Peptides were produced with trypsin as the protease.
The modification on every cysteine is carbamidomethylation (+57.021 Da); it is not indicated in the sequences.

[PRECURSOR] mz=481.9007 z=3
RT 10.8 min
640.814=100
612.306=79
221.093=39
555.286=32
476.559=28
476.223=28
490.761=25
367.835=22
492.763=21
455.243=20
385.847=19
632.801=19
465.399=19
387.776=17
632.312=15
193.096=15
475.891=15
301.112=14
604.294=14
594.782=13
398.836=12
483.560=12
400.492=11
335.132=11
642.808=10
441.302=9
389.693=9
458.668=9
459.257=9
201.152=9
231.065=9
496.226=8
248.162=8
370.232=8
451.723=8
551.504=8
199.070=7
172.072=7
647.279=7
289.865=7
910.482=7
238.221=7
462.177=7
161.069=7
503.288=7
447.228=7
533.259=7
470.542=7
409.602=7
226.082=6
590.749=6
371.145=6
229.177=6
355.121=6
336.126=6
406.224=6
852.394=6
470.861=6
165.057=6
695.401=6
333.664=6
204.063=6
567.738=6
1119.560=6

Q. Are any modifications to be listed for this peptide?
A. No modification to report.

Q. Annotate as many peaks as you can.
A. 640.814 -> y_12 2+, 612.306 -> y_11 2+, 221.093 -> b_2, 555.286 -> y_10 2+, 476.559 -> precursor-NH3 3+ M+1, 476.223 -> precursor-NH3 3+, 490.761 -> y_9 2+, 455.243 -> y_8 2+, 632.312 -> y_12-NH3 2+, 193.096 -> a_2, 475.891 -> precursor-H2O 3+, 335.132 -> b_3, 248.162 -> y_2, 172.072 -> internal GN, 503.288 -> y_5, 406.224 -> y_4

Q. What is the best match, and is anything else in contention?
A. YGNEASRYPTGTK 0.99

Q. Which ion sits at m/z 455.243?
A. m/z 455.243, ion y_8 2+, the last 8 residues (SRYPTGTK), charge 2+.

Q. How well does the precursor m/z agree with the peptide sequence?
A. The m/z calculates to 481.9003, so the error is +0.9 ppm.

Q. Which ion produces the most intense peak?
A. m/z 640.814 represents y_12 2+, namely the last 12 residues (GNEASRYPTGTK), charge 2+.